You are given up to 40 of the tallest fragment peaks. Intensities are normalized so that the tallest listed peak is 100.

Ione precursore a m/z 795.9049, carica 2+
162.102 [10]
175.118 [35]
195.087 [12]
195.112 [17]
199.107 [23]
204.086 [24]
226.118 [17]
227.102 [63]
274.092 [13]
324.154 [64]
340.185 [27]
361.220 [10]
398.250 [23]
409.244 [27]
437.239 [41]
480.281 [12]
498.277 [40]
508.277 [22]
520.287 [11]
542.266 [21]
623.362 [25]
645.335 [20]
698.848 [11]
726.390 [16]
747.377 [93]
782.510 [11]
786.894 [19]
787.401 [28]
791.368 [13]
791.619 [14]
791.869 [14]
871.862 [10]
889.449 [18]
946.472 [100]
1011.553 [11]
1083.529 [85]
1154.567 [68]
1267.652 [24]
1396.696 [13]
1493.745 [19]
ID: PPEIAHGYVEHSVR
Est. probability: 99%
Close rivals: none close
Formula: C71H107N21O21
Calculated mass: 1589.7950 Da
Share of listed intensity explained: 82%
Backbone bonds with an ion: 11 of 13
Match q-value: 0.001
Observed mass: 1589.795 Da
Residues whose order the peaks leave open: V9-E10, S12-V13
Marked peaks:
| m/z | ion |
|---|---|
| 175.118 | y1 |
| 195.087 | internal HG |
| 195.112 | b2 |
| 199.107 | internal PE-CO |
| 227.102 | internal PE |
| 324.154 | b3 |
| 340.185 | internal PEI |
| 361.220 | y3 |
| 409.244 | a4 |
| 437.239 | b4 |
| 480.281 | a5 |
| 498.277 | y4 |
| 508.277 | b5 |
| 542.266 | y9++ |
| 645.335 | b6 |
| 698.848 | y12++ |
| 726.390 | y6 |
| 747.377 | y13++ |
| 786.894 | prec-H2O++ |
| 787.401 | prec-H2O++ 13C |
| 889.449 | y7 |
| 946.472 | y8 |
| 1083.529 | y9 |
| 1154.567 | y10 |
| 1267.652 | y11 |
| 1396.696 | y12 |
| 1493.745 | y13 |

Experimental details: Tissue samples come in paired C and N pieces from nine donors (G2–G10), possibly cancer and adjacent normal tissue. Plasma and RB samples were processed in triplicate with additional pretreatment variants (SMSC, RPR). Protease: trypsin. MS2 fragmentation method: HCD.